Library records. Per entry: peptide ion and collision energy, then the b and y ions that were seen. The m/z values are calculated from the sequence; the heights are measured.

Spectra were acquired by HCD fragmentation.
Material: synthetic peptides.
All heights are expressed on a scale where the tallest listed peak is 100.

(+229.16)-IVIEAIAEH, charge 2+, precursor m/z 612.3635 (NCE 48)
156.077 100% (y1)
285.119 4% (y2)
343.254 63% (b1)
356.156 3% (y3)
442.323 77% (b2)
555.407 48% (b3)
684.449 96% (b4)
755.486 41% (b5)
868.570 4% (b6)

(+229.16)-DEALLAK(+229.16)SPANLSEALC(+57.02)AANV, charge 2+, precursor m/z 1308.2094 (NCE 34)
232.129 4% (y2)
303.166 2% (y3)
345.197 14% (b1)
374.203 1% (y4)
474.240 12% (b2)
534.234 5% (y5)
545.277 16% (b3)
647.318 2% (y6)
658.361 27% (b4)
727.935 10% (b10^2+)
771.445 25% (b5)
784.956 25% (b11^2+)
841.498 27% (b12^2+)
842.482 16% (b6)
885.014 23% (b13^2+)
949.535 62% (b14^2+)
985.054 100% (b15^2+)
1041.596 63% (b16^2+)
1121.611 45% (b17^2+)
1157.130 35% (b18^2+)
1192.648 26% (b19^2+)
1199.740 24% (b7)
1249.670 13% (b20^2+)
1286.772 17% (b8)
1454.862 4% (b10)
1568.905 4% (b11)
1681.989 3% (b12)
1773.937 2% (y15)
1844.974 2% (y16)
1898.063 2% (b14)

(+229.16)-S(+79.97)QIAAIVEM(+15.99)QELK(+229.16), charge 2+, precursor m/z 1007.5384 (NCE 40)
376.276 100% (y1)
397.169 30% (b1)
489.360 55% (y2)
525.227 4% (b2)
618.402 27% (y3)
638.311 20% (b3)
709.348 22% (b4)
746.461 18% (y4)
780.385 21% (b5)
893.469 15% (b6)
992.538 6% (b7)
1121.607 5% (y7)
1234.691 3% (y8)

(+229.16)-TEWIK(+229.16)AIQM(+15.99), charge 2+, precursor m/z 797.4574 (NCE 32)
166.053 4% (y1)
294.112 5% (y2)
331.218 9% (b1)
460.260 21% (b2)
558.845 25% (b5^2+)
594.363 50% (b6^2+)
646.340 16% (b3)
650.905 92% (b7^2+)
714.934 100% (b8^2+)
759.424 20% (b4)
835.491 9% (y5)
948.575 4% (y6)
1116.682 8% (b5)
1134.654 6% (y7)
1187.719 10% (b6)
1263.697 4% (y8)
1300.803 16% (b7)
1428.861 1% (b8)